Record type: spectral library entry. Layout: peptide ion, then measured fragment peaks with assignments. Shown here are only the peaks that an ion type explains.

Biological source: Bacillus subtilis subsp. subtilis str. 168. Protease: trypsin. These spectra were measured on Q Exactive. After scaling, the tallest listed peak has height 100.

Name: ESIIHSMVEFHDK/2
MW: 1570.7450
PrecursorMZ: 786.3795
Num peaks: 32
102.056 4 a1
110.072 96 immonium H
120.081 100 immonium F
129.102 29 y1-H2O
130.086 13 y1-NH3
147.113 18 y1
199.072 18 b2-H2O
201.125 4 internal SI
217.082 25 b2
225.098 9 internal HS
251.150 12 internal IH
253.093 16 internal HD
262.140 33 y2
285.132 6 internal FH
312.156 56 b3-H2O
330.166 38 b3
381.190 4 y3-H2O
399.199 32 y3
546.267 18 y4
552.314 6 a5
562.302 6 b5-H2O
580.306 11 b5
667.335 7 b6
675.309 10 y5
774.372 4 y6
780.370 5 b7-H2O
905.418 12 y7
992.449 66 y8
1026.499 4 b9
1111.496 11 y9-H2O
1129.509 87 y9
1242.593 20 y10
Estimated probability: 99%

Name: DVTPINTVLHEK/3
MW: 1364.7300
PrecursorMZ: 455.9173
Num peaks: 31
102.055 2 immonium E
110.072 27 immonium H
129.102 18 y1-H2O
130.086 8 y1-NH3
147.113 15 y1
171.113 11 internal TP-CO
173.128 4 internal VT-CO
183.149 29 internal PI-CO
187.108 100 a2
199.108 4 internal TP
201.123 2 internal VT
211.144 9 internal PI
215.103 19 b2
251.150 5 internal LH
258.145 6 y2-H2O
267.107 6 internal HE
276.157 6 y2
316.150 3 b3
325.187 4 internal PIN
380.190 2 internal LHE
395.202 2 y3-H2O
413.214 11 y3
426.235 2 internal TPIN
576.323 2 y10(2+)
625.362 3 y5
726.415 5 y6
822.447 2 b8-H2O
823.437 2 y7-NH3
840.457 18 b8
953.541 7 b9
1050.590 13 y9
Estimated probability: 99%

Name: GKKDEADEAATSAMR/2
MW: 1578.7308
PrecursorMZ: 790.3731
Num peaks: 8
175.118 56 y1
186.124 94 b2
636.311 43 y6
707.337 41 y7
836.381 60 y8
951.417 41 y9
1022.461 49 y10
1266.527 100 y12
Estimated probability: 99%

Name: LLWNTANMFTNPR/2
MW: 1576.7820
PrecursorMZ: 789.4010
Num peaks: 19
120.081 14 immonium F
159.092 100 immonium W
175.120 6 y1
199.181 46 a2
227.176 19 b2
272.173 34 y2
301.129 15 internal WN
386.216 12 y3
413.253 6 b3
487.265 16 y4
634.332 26 y5
765.372 10 y6
879.416 33 y7
950.450 36 y8
1051.503 33 y9
1148.514 10 y10-NH3
1165.546 42 y10
1334.600 22 y11-NH3
1351.618 23 y11
Estimated probability: 99%

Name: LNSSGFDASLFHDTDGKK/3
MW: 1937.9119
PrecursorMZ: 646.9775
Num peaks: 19
110.072 41 immonium H
120.081 82 immonium F
129.103 100 y1-H2O
130.087 55 y1-NH3
147.113 87 y1
200.140 21 a2
211.108 46 b2-NH3
228.134 80 b2
272.161 12 internal ASL
297.156 9 b3-H2O
332.229 23 y3
548.306 13 y5
609.819 8 y11(2+)
663.342 15 y6
769.362 10 y14(2+)
783.365 9 y7-NH3
800.386 32 y7
947.453 36 y8
1147.570 22 y10
Estimated probability: 99%